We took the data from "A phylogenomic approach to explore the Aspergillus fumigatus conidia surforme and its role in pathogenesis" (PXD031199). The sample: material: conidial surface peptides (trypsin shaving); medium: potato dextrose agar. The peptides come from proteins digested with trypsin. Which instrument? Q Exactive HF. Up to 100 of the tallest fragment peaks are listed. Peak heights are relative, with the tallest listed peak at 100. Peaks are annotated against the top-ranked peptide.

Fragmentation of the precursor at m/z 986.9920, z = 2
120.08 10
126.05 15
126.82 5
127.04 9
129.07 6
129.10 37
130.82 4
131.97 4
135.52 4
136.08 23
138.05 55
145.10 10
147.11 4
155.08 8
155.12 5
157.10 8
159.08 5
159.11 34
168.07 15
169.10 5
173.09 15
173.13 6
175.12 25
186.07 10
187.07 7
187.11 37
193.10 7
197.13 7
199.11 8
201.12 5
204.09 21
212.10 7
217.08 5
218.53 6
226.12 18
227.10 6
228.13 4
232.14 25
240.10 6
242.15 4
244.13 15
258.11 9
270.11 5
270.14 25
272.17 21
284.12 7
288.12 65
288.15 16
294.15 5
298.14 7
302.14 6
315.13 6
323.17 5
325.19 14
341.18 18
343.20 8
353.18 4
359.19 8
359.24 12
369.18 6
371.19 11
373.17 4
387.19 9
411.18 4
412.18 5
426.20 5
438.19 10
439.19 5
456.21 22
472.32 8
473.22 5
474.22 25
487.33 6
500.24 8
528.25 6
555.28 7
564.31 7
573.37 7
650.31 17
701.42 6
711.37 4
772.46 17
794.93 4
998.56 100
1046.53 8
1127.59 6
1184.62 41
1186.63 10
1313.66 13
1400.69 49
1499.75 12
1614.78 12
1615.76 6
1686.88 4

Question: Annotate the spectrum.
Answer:
175.12	y1
359.24	y3
472.32	y4
573.37	y5
701.42	y6
772.46	y7
998.56	y9
1127.59	y10
564.31	y10(2+)
1184.62	y11
1313.66	y12
1400.69	y13
1499.75	y14
187.11	b2
288.15	b3
359.19	b4
474.22	b5
1614.78	b16
169.10	b2-H2O
270.14	b3-H2O
341.18	b4-H2O
456.21	b5-H2O
555.28	b6-H2O
159.11	a2
145.10	internal-TA-CO
155.08	internal-TA-H2O
159.08	internal-AD-CO
173.09	internal-TA
173.13	internal-VT-CO
187.07	internal-AD
199.11	internal-EP-CO
201.12	internal-VT
217.08	internal-SE
227.10	internal-EP
284.12	internal-GEP
288.12	internal-TAD
298.14	internal-PEA
302.14	internal-DVS
325.19	internal-QTL-H2O
343.20	internal-QTL
373.17	internal-ADVS
387.19	internal-VTAD
426.20	internal-PEAQ

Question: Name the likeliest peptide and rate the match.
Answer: SVTADVSEGEPEAQTLAIR (firm)

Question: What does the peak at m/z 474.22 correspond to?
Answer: m/z 474.22 is assigned as b5, that is, the first 5 residues (SVTAD), charge 1+.

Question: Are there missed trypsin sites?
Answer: Zero.

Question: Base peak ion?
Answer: m/z 998.56 is labelled y9, which refers to the last 9 residues (PEAQTLAIR), charge 1+.